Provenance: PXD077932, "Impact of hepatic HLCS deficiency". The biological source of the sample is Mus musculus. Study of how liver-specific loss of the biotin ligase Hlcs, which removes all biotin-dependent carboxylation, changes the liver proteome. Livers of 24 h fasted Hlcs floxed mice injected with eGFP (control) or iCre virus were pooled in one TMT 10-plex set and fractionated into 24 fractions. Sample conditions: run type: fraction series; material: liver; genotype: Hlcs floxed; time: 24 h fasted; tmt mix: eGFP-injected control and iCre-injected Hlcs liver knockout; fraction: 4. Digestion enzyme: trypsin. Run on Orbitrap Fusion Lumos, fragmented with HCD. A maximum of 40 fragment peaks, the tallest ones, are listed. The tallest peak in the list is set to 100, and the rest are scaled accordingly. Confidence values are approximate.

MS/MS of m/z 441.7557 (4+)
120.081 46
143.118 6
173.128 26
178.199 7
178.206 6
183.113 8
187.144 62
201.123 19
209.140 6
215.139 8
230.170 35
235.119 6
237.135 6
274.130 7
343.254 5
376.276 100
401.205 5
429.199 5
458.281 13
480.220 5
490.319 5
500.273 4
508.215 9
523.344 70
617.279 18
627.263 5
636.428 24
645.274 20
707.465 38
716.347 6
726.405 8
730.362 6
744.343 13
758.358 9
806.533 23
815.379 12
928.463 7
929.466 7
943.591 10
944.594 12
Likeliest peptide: VTLSEGPHHVALFK(tmt) - 0.99
Mods: a TMT 6/10/11-plex tag on K14
Elemental formula: C79[13C]4H131N20[15N]O21
Intensity explained: 73%
Bond coverage: 7 of 13
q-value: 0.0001
Ions assigned: 120.081 is immonium F, 173.128 is a2+, 183.113 is b2-H2O+, 187.144 is internal-TL-CO, 201.123 is b2+, 209.140 is internal-HV-CO, 215.139 is internal-TL, 230.170 is intact tag, 235.119 is internal-PH, 237.135 is internal-HV, 376.276 is y1+, 429.199 is internal-GPHH, 523.344 is y2+, 636.428 is y3+, 707.465 is y4+, 806.533 is y5+, 943.591 is y6+, 944.594 is y6+ isotope